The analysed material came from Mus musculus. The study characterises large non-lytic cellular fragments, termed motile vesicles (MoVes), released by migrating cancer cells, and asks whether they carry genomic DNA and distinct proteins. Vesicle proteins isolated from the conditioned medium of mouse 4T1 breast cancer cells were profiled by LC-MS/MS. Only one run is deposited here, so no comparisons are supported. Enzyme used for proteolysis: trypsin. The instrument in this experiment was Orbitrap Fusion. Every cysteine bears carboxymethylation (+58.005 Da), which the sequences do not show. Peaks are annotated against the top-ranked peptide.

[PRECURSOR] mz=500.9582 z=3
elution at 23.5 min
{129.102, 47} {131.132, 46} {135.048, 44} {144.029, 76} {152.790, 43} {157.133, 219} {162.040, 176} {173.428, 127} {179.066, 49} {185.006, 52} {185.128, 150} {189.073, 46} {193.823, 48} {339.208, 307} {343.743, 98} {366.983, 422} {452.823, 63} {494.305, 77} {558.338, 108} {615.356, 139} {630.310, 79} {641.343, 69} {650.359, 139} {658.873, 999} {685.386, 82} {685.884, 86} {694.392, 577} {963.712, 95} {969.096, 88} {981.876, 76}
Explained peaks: 343.743 (y5++); 494.305 (y8++); 558.338 (y9++); 615.356 (y10++); 658.873 (y11++); 694.392 (y12++); 185.128 (b2); 650.359 (y11-NH3++); 685.386 (y12-H2O++); 685.884 (y12-NH3++); 157.133 (a2)
Possible sequences:
1. IASNQSVDVKKRR: 99%
Modified residues: none
Molecular formula: C62H113N23O20
Theoretical neutral mass: 1499.8532 Da
Error: -0.3 ppm
Matched intensity: 58%